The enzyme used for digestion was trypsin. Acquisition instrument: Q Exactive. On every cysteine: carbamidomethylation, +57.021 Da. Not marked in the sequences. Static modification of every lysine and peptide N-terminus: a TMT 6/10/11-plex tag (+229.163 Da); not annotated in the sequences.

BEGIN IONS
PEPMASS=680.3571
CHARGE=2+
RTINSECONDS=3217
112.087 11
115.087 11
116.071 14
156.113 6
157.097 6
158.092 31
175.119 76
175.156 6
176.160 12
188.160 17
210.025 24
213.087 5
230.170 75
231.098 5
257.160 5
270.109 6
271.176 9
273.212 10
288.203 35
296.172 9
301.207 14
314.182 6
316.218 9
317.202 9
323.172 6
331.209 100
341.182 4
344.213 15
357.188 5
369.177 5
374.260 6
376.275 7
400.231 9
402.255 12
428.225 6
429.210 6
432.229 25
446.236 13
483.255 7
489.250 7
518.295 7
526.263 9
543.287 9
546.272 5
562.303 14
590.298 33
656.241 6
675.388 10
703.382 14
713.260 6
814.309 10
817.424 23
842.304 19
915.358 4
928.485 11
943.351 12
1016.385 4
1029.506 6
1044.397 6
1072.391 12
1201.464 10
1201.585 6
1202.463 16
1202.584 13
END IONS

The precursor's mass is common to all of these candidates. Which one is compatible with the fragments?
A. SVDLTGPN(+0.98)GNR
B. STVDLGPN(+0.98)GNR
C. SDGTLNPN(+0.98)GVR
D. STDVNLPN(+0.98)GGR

Option: C; peptide: SDGTLNPN(+0.98)GVR. Ion types: b and y; matched: 2 for A, 2 for B, 12 for C and 2 for D.

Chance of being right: 99%
Assigned peaks: 175.119: y1; 331.209: y3; 446.236: y4; 543.287: y5; 928.485: y9; 317.202: b1; 432.229: b2; 489.250: b3; 590.298: b4; 703.382: b5; 817.424: b6; 1029.506: b8; 158.092: y1-NH3; 257.160: y2-NH3; 314.182: y3-NH3; 428.225: y4-H2O; 429.210: y4-NH3; 526.263: y5-NH3; 562.303: a4; 675.388: a5; 157.097: internal GV; 213.087: internal PN(+0.98); 270.109: internal PN(+0.98)G; 369.177: internal PN(+0.98)GV; 112.087: imm R-NH3; 230.170: cleaved tag